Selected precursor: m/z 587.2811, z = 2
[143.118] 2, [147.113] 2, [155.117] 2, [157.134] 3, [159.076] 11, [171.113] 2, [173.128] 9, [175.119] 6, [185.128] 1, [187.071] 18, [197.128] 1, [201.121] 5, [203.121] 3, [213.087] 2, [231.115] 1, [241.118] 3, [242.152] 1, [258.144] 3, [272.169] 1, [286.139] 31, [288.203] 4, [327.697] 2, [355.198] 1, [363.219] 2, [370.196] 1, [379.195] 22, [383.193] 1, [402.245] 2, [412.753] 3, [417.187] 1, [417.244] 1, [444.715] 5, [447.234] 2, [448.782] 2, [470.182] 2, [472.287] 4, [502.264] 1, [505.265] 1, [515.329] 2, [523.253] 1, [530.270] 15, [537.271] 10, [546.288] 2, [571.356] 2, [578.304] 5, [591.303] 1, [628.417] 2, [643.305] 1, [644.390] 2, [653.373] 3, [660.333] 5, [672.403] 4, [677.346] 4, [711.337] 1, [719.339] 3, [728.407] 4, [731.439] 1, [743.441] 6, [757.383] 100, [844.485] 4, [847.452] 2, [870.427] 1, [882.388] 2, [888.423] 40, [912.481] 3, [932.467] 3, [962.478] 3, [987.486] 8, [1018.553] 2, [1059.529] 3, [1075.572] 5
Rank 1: DAVMPNEELR
Certainty: firm, 99%
Modified residues: none
Formula: C48H80N14O18S
Error: -1.6 ppm
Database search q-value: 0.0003
Stretches of unproven order: D1-A2
Peak assignments:
int AV-28	143.118
a2	159.076
int AV	171.113
y1	175.119
b2	187.071
int VM-28	203.121
int VM	231.115
a3	258.144
b3	286.139
y2	288.203
y6^2	379.195
y3	417.244
y7^2	444.715
y4	546.288
y5-17	643.305
y5	660.333
y6	757.383
y7	888.423
y8	987.486
Further peaks fit a co-eluting peptide: VGSSTDLIVQR, 2+, precursor 587.83. Ions: y3 402.245, y4 515.329, y5 628.417, y6 743.441, y7 844.485, y9 1018.553, y10 1075.572

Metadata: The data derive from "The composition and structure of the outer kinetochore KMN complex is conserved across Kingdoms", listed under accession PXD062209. The sample was prepared from Arabidopsis thaliana. Conditions of this sample: material: cell suspension culture; extract: GSrhino affinity purification, on-bead digest. Digested with trypsin. The instrument was Q Exactive.